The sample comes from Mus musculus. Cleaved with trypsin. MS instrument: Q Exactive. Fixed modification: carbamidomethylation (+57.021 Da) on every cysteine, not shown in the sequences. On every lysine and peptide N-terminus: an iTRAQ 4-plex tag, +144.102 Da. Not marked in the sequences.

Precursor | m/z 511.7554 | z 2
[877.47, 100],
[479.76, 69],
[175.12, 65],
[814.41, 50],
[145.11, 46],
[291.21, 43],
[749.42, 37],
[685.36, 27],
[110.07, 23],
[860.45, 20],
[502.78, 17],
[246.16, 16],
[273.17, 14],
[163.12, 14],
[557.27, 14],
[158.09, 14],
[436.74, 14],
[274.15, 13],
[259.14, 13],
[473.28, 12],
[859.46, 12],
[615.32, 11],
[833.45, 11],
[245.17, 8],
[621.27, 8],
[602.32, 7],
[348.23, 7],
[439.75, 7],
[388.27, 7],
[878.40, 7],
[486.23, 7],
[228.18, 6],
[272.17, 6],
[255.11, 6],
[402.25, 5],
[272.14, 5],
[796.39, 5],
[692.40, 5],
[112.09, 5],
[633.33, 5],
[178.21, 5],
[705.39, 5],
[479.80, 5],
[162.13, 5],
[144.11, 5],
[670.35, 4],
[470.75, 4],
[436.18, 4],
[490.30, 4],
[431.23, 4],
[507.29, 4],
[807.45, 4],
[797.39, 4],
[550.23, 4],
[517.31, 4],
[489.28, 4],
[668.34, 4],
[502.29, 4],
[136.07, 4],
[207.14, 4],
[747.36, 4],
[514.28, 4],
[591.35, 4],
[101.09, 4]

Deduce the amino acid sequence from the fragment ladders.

Neutral mass 1021.496 Da (precursor m/z 511.7554, 2+).

y series, C-terminal residue first, counted from water plus a proton (19.018):
y1 175.12: +156.10 = R
y3 402.25: +227.13 = possibly A + R, or L/I + N, or Q + V
y4 473.28: +71.03 = A
y5 602.32: +129.04 = E
The whole peptide (MH+) lies 420.18 above the last y ion, matching possibly E + M(+15.99), after taking off the terminal +144.10

We read the b series from the N-terminus, starting from a proton (1.007):
b1 274.15: +273.14 = E with the terminal +144.10
b3 550.23: +276.08 = possibly E + M(+15.99)
b4 621.27: +71.04 = A
Going from the last b ion to the whole peptide (MH+ minus water): 383.22 = a gap, not read here

Joining the ladders at b 274.15 and y 602.32: 147.04 = M(+15.99)

These steps get as far as EM[Oxidation]EA<gap 227.13>R, leaving the gaps open.

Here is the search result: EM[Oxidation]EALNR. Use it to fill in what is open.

LN weighs 227.127, for the gap of 227.13.
Whole peptide: calculated 1021.498 Da, measured 1021.496.

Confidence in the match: 0.98
Fragment assignments: 479.76 (precursor-CH4SO 2+) | 175.12 (y1) | 145.11 (tag ion) | 685.36 (y6-CH4SO) | 246.16 (a1) | 557.27 (b4-CH4SO) | 158.09 (y1-NH3) | 274.15 (b1) | 473.28 (y4) | 621.27 (b4) | 602.32 (y5) | 486.23 (b3-CH4SO) | 402.25 (y3) | 272.14 (y2-NH3) | 112.09 (imm. R-NH3) | 670.35 (b5-CH4SO) | 550.23 (b3)